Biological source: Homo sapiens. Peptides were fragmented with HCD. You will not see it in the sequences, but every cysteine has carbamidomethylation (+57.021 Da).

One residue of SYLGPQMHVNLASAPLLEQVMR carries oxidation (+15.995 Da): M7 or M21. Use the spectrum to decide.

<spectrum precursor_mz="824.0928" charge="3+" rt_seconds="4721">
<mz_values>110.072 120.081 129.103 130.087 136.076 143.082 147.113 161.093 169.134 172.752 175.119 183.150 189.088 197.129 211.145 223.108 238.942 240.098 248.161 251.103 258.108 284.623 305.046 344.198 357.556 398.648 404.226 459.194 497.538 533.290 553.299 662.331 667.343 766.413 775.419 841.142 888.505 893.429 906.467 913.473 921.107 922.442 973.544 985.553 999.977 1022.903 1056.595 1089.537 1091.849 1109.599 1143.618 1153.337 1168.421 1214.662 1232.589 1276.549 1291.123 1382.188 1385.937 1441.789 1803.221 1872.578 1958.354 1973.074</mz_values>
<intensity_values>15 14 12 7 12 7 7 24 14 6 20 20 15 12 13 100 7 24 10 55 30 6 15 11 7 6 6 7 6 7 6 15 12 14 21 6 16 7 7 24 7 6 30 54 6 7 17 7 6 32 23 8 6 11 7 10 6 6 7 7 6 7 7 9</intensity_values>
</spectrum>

Localization to M7 is in line with y6 at 775.419, y8 at 985.553 and y10 at 1143.618; localization to M21 is not. With the modification at M7, the peptide reads SYLGPQM[+15.9949]HVNLASAPLLEQVMR.

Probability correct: 99%
Assignments: y1 175.119, y4 533.290, y5 662.331, y6 775.419, y7 888.505, y8 985.553, y9 1056.595, y10 1143.618, y11 1214.662, y13 1441.789, b2 251.103, a2 223.108, PL-CO internal 183.150, PL internal 211.145, EQ-H2O internal 240.098, EQ internal 258.108, imm H 110.072, imm Y 136.076